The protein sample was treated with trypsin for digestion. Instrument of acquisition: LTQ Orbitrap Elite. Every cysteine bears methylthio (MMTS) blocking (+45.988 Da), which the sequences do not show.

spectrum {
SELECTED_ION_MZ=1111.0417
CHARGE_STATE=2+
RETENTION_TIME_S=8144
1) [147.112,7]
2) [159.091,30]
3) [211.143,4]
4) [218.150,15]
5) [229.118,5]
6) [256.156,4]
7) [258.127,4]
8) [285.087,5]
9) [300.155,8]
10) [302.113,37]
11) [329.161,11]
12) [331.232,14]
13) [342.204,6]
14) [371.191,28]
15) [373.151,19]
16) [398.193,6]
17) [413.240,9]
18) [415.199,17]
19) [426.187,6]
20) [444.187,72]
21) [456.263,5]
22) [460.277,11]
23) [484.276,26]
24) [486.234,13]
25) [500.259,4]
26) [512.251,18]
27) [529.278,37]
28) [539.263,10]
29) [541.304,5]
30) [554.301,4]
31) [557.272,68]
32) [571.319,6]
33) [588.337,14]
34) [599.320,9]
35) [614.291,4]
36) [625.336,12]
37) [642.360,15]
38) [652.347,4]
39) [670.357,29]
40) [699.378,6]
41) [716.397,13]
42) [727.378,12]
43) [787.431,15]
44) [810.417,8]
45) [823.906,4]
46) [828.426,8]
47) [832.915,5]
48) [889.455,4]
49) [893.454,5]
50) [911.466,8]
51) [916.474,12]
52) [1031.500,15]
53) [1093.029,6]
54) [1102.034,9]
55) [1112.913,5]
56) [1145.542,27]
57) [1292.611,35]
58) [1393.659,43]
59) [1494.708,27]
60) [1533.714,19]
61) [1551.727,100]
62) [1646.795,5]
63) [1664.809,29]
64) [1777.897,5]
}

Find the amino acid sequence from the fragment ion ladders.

Given a precursor m/z of 1111.0417 and a charge of 2+, the neutral mass equals 2220.069 Da.

y ions: C-terminus first, starting mass water plus a proton (19.018):
y1 147.112: +128.094 = K
y2 218.150: +71.038 = A
y3 331.232: +113.082 = L/I
y4 460.277: +129.045 = a gap consistent with E
y5 588.337: +128.060 = Q
y6 716.397: +128.060 = Q
y7 787.431: +71.034 = A
y8 916.474: +129.043 = E
y9 1031.500: +115.026 = D
y10 1145.542: +114.042 = N
y11 1292.611: +147.069 = F
y12 1393.659: +101.048 = T
y13 1494.708: +101.049 = T
y14 1551.727: +57.019 = G
y15 1664.809: +113.082 = L/I
y16 1777.897: +113.088 = L/I
Beyond the last y ion, up to the whole peptide (MH+): 443.18 = an unassigned stretch

From a start of one proton (1.007), the b ions read from the N-terminal end:
b ion 329.161: +328.154 = an unassigned stretch
b ion 444.187: +115.026 = D
b ion 557.272: +113.085 = L/I
b ion 670.357: +113.085 = L/I
b ion 727.378: +57.021 = G
b ion 828.426: +101.048 = T

Partial sequence: <gap 328.154>DLLGTTFNDEAQQ<gap 129.045>LAK. Mass does not tell L from I, so L stands for either.

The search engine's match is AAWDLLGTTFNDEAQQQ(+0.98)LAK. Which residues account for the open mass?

328.154: AAW, 328.154 by calculation
129.045: Q(+0.98), 129.043 by calculation
Whole peptide: calculated 2220.070 Da, measured 2220.069.

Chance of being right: 0.98
Peaks accounted for: y1 at 147.11, immonium W at 159.09, y2 at 218.15, internal DL at 229.12, internal WD at 302.11, b3 at 329.16, y3 at 331.23, internal DLL at 342.20, internal QQ(+0.98)L at 371.19, internal AWD at 373.15, internal WDL at 415.20, b4 at 444.19, y4 at 460.28, internal AWDL at 486.23, a5 at 529.28, b5-H2O at 539.26, b5 at 557.27, y5 at 588.34, a6 at 642.36, b6-H2O at 652.35, b6 at 670.36, a7 at 699.38, y6 at 716.40, b7 at 727.38, y7 at 787.43, b8-H2O at 810.42, y15-H2O 2+ at 823.91, b8 at 828.43, y15 2+ at 832.92, y16 2+ at 889.46, b9-H2O at 911.47, y8 at 916.47, y9 at 1031.50, prec-H2O 2+ at 1102.03, y10 at 1145.54, y11 at 1292.61, y12 at 1393.66, y13 at 1494.71, y14-H2O at 1533.71, y14 at 1551.73, y15-H2O at 1646.80, y15 at 1664.81, y16 at 1777.90